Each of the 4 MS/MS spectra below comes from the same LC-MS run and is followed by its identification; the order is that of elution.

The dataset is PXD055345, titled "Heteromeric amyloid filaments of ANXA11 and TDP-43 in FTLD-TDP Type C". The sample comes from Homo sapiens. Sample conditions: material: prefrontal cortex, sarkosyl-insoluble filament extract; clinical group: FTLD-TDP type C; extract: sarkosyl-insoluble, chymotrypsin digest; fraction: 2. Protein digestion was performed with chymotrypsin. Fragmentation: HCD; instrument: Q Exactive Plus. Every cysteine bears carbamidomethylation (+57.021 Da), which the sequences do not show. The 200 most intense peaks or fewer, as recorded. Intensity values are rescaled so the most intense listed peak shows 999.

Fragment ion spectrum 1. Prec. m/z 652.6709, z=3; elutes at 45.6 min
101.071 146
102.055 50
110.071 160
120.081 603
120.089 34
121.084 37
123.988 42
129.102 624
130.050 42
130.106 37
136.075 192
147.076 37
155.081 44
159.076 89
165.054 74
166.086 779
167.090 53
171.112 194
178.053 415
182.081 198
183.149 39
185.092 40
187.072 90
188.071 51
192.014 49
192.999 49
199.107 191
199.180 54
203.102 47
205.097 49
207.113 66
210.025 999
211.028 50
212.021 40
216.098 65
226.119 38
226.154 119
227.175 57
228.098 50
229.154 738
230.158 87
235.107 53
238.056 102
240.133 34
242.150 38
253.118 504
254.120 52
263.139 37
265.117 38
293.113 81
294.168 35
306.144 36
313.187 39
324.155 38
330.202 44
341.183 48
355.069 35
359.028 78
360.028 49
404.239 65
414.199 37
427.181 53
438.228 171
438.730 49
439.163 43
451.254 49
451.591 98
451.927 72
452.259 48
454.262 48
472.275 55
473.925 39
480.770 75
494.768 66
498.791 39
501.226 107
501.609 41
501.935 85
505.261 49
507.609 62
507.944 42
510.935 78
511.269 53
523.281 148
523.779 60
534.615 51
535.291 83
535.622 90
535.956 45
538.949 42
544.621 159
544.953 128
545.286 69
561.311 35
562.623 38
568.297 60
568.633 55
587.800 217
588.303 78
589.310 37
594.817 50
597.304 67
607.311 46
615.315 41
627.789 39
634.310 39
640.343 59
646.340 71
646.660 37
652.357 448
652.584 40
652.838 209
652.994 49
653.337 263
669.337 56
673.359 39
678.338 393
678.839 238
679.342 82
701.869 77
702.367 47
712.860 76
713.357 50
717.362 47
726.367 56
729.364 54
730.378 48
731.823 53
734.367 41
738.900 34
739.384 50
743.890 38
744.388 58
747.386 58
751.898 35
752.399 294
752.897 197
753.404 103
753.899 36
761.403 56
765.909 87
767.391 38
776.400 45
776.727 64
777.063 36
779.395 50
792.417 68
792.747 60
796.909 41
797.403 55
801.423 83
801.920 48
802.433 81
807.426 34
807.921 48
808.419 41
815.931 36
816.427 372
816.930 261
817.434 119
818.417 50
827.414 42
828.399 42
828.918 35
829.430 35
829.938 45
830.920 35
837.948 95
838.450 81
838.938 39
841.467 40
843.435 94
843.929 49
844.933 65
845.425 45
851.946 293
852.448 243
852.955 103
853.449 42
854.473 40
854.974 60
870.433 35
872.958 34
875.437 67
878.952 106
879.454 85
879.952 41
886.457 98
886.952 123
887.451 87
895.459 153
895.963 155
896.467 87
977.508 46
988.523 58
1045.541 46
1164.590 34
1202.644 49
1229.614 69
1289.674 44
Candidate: TPSQSPKPEVRAPQQASF with an M+1 precursor, highly likely, 90%
Cleavages seen: 8 of 17
Source protein: Heat shock 70 kDa protein 12B (HSPA12B, Q96MM6)
Neutral mass: 1954.991 Da (M+1 peak)
Order not fixed by the main ion series: T1-P2, S3-Q4, P6-K7, P8-Q14
Peak annotations: 101.071 immonium Q, 102.055 immonium E, 120.081 immonium F, 121.084 immonium F isotope, 166.086 y1, 167.090 y1 isotope, 171.112 a2, 199.107 b2, 235.107 y2-H2O, 253.118 y2, 254.120 y2 isotope, 306.144 y3-H2O, 313.187 SPK internal, 324.155 y3, 414.199 b4, 454.262 KPEV internal, 501.226 b5, 615.315 y11++, 646.340 precursor-H2O+++, 646.660 precursor-NH3+++, 743.890 b14-NH3++, 744.388 b14-NH3++ isotope, 752.399 b14++, 752.897 b14++ isotope, 753.404 b14++ 2nd isotope, 753.899 b14++ 3rd isotope, 807.426 b15-H2O++, 807.921 b15-NH3++, 808.419 b15-NH3++ isotope, 816.427 b15++, 816.930 b15++ isotope, 817.434 b15++ 2nd isotope, 843.435 b16-NH3++, 843.929 b16-NH3++ isotope, 851.946 b16++, 852.448 b16++ isotope, 852.955 b16++ 2nd isotope, 870.433 y16-NH3++, 878.952 y16++, 879.454 y16++ isotope, 879.952 y16++ 2nd isotope, 886.457 y8-H2O, 886.952 b17-NH3++, 887.451 b17-NH3++ isotope, 895.459 b17++, 895.963 b17++ isotope, 896.467 b17++ 2nd isotope, 1229.614 y11

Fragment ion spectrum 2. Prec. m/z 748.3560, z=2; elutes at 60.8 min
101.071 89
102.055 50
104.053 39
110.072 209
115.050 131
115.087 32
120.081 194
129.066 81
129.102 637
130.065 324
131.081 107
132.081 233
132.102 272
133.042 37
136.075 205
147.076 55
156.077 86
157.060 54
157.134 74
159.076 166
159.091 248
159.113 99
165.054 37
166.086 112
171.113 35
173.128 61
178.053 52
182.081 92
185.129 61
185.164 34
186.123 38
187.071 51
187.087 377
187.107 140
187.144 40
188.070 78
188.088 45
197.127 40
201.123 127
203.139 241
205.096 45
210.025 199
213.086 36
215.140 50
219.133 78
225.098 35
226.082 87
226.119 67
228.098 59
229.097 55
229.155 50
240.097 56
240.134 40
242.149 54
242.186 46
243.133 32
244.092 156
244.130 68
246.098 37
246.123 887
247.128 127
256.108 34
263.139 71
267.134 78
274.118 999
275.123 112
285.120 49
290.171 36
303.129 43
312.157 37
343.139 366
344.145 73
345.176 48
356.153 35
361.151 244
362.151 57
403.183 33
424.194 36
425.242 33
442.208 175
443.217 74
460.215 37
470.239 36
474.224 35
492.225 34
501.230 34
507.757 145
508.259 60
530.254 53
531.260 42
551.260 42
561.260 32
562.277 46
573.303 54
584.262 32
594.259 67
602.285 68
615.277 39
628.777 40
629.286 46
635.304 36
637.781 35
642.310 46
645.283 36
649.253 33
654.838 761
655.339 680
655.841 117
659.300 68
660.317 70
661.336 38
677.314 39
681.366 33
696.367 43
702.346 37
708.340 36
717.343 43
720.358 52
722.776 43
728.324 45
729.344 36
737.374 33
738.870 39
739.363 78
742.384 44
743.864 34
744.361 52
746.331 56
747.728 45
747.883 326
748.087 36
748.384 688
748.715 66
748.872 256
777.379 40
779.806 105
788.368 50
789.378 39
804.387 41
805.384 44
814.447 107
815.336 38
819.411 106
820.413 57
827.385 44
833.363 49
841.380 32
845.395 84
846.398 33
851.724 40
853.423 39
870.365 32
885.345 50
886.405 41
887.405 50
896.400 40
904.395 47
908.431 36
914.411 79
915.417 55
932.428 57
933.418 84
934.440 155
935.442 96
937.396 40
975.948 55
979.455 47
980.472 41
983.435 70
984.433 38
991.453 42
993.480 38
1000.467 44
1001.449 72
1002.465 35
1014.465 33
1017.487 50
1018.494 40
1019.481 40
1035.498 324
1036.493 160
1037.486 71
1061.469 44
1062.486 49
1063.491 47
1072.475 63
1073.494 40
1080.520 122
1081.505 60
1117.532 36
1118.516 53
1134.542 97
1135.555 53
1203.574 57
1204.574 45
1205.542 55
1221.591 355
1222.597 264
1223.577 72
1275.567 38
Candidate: SWSVTDKEGAGSSAL with an M+1 precursor, almost certain, 99%
Cleavages seen: 12 of 14
Source protein: Spermatid perinuclear RNA-binding protein (STRBP, Q96SI9)
Neutral mass: 1494.697 Da (M+1 peak)
Order not fixed by the main ion series: S1-W2, G9-A10
Peak annotations: 102.055 immonium E, 132.102 y1, 159.091 immonium W, 185.129 y2-H2O, 203.139 y2, 246.123 a2, 247.128 a2 isotope, 256.108 b2-H2O, 274.118 b2, 275.123 b2 isotope, 290.171 y3, 303.129 AGSS internal, 343.139 b3-H2O, 344.145 b3-H2O isotope, 345.176 TDK internal, 361.151 b3, 362.151 b3 isotope, 403.183 SVTD internal, 442.208 b4-H2O, 460.215 b4, 561.260 b5, 562.277 y7, 594.259 b12-H2O++, 602.285 y13-H2O++, 637.781 b13-H2O++, 804.387 b7, 805.384 b7 isotope, 819.411 y9, 820.413 y9 isotope, 933.418 b8, 934.440 y10, 935.442 y10 isotope, 1017.487 y11-H2O, 1018.494 y11-H2O isotope, 1035.498 y11, 1036.493 y11 isotope, 1061.469 b10, 1117.532 y12-NH3, 1118.516 b11, 1134.542 y12, 1135.555 y12 isotope, 1203.574 y13-H2O, 1204.574 y13-H2O isotope, 1205.542 b12, 1221.591 y13, 1222.597 y13 isotope, 1275.567 b13-NH3

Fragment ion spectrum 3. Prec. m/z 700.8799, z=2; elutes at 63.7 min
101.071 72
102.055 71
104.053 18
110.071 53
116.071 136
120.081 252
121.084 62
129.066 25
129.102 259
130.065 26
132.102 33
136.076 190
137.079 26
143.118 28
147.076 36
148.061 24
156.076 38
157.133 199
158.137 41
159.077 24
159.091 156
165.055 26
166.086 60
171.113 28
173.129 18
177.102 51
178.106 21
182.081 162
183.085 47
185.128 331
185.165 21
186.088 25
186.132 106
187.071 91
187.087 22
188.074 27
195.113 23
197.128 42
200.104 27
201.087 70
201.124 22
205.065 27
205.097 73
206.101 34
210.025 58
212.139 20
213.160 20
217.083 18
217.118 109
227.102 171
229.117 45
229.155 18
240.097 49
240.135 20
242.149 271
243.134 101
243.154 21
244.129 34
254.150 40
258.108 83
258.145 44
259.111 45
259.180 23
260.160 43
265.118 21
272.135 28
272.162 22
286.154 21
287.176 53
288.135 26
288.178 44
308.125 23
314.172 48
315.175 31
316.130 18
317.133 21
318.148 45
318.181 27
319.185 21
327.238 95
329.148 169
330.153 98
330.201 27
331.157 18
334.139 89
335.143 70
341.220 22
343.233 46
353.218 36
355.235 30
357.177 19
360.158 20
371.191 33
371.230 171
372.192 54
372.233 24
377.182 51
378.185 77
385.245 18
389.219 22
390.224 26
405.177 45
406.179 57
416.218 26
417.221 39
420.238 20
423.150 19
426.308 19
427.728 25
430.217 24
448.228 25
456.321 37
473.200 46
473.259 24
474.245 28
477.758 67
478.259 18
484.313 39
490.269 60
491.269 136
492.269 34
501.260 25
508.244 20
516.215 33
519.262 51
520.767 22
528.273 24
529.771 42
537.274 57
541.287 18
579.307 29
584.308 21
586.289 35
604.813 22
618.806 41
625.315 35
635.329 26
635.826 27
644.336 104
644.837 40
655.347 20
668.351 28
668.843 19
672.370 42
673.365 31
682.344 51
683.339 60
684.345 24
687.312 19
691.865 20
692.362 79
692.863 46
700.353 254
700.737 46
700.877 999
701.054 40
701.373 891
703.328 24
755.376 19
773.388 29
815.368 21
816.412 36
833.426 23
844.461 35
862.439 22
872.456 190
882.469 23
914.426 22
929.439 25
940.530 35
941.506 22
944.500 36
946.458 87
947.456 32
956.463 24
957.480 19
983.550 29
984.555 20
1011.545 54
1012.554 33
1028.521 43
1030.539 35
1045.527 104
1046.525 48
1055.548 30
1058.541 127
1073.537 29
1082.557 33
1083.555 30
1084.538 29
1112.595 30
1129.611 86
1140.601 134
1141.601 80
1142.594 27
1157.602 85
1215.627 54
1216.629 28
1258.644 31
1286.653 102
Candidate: LAGLVSRENAEQL with an M+1 precursor, almost certain, 99%
Cleavages seen: 8 of 12
Source protein: Heat shock 70 kDa protein 12B (HSPA12B, Q96MM6)
Neutral mass: 1399.745 Da (M+1 peak)
Order not fixed by the main ion series: L1-A2, E8-E11
Peak annotations: 101.071 immonium Q, 102.055 immonium E, 132.102 y1, 157.133 a2, 158.137 a2 isotope, 185.128 b2, 186.132 b2 isotope, 242.149 b3, 243.134 y2-NH3, 243.154 b3 isotope, 260.160 y2, 327.238 a4, 341.220 AGLV internal, 355.235 b4, 371.191 y3-H2O, 430.217 y7++, 635.329 y12-NH3++, 635.826 y12-NH3++ isotope, 691.865 precursor-NH3++, 692.362 precursor-NH3++ isotope, 692.863 precursor-NH3++ 2nd isotope, 703.328 y6, 929.439 y8-NH3, 946.458 y8, 947.456 y8 isotope, 1045.527 y9, 1046.525 y9 isotope, 1140.601 b11, 1141.601 b11 isotope, 1142.594 b11 2nd isotope, 1215.627 y11, 1216.629 y11 isotope

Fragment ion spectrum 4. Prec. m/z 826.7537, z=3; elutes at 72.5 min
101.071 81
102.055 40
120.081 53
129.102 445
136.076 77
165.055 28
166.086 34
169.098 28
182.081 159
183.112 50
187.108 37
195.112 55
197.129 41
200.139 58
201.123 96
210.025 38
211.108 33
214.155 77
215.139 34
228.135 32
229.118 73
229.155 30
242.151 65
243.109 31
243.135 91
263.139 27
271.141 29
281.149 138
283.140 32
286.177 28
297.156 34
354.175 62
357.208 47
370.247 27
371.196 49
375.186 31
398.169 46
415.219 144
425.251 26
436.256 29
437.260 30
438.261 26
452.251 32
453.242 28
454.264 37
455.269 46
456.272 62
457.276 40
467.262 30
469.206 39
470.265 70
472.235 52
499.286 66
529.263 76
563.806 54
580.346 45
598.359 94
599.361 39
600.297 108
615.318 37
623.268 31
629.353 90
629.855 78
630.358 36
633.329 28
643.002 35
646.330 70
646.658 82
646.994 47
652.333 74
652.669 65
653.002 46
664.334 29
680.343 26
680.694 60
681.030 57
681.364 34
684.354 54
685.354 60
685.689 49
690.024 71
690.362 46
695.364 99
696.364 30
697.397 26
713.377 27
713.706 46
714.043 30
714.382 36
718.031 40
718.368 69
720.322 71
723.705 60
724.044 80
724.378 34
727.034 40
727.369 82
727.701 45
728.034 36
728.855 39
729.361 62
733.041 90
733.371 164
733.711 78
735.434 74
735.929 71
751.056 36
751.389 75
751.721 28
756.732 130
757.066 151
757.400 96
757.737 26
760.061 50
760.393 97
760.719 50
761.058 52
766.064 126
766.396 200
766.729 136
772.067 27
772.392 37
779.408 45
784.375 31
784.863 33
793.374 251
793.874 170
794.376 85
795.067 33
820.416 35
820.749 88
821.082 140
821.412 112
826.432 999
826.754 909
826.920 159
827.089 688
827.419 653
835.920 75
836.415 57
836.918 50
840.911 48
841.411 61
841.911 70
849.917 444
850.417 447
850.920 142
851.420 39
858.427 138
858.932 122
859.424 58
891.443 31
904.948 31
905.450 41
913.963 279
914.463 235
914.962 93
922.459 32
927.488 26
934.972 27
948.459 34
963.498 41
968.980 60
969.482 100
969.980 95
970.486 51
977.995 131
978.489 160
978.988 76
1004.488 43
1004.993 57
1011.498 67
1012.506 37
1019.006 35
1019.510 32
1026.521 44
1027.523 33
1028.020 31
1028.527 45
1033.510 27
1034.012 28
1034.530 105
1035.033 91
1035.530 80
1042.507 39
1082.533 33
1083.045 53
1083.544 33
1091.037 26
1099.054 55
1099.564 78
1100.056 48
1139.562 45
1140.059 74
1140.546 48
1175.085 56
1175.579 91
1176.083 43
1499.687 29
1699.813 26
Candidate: KANGVLNTEDREEEIKQIEVY with an M+1 precursor, almost certain, 99%
Cleavages seen: 16 of 20
Source protein: ERC protein 2 (ERC2, O15083)
Neutral mass: 2477.239 Da (M+1 peak)
Order not fixed by the main ion series: G4-V5, L6-N7, T8-E9, R11-E12
Peak annotations: 101.071 immonium Q, 102.055 immonium E, 136.076 immonium Y, 182.081 y1, 183.112 b2-NH3, 200.139 b2, 243.109 ANG internal, 263.139 y2-H2O, 271.141 NGV internal, 281.149 y2, 297.156 b3-NH3, 354.175 b4-NH3, 370.247 IKQ internal, 453.242 b5-NH3, 470.265 b5, 499.286 EIKQ internal, 633.329 y5-H2O, 664.334 b12++, 697.397 b7, 718.368 y11++, 728.855 b13++, 729.361 b13++ isotope, 784.375 b14-H2O++, 784.863 b14-NH3++, 793.374 b14++, 793.874 b14++ isotope, 794.376 b14++ 2nd isotope, 820.416 precursor-H2O+++, 820.749 precursor-NH3+++, 821.082 precursor-NH3+++ isotope, 821.412 precursor-NH3+++ 2nd isotope, 840.911 b15-H2O++, 841.411 b15-NH3++, 841.911 b15-NH3++ isotope, 849.917 b15++, 850.417 b15++ isotope, 850.920 b15++ 2nd isotope, 851.420 b15++ 3rd isotope, 904.948 b16-H2O++, 905.450 b16-NH3++, 913.963 b16++, 914.463 b16++ isotope, 914.962 b16++ 2nd isotope, 927.488 b9, 968.980 b17-H2O++, 969.482 b17-NH3++, 969.980 b17-NH3++ isotope, 970.486 b17-NH3++ 2nd isotope, 977.995 b17++, 978.489 b17++ isotope, 978.988 b17++ 2nd isotope, 1004.488 y16++, 1004.993 y16++ isotope, 1034.530 b18++, 1035.033 b18++ isotope, 1035.530 b18++ 2nd isotope, 1042.507 b10, 1082.533 y18++, 1099.054 b19++, 1099.564 b19++ isotope, 1100.056 b19++ 2nd isotope, 1139.562 y19++, 1140.059 y19++ isotope, 1175.085 y20++, 1175.579 y20++ isotope, 1176.083 y20++ 2nd isotope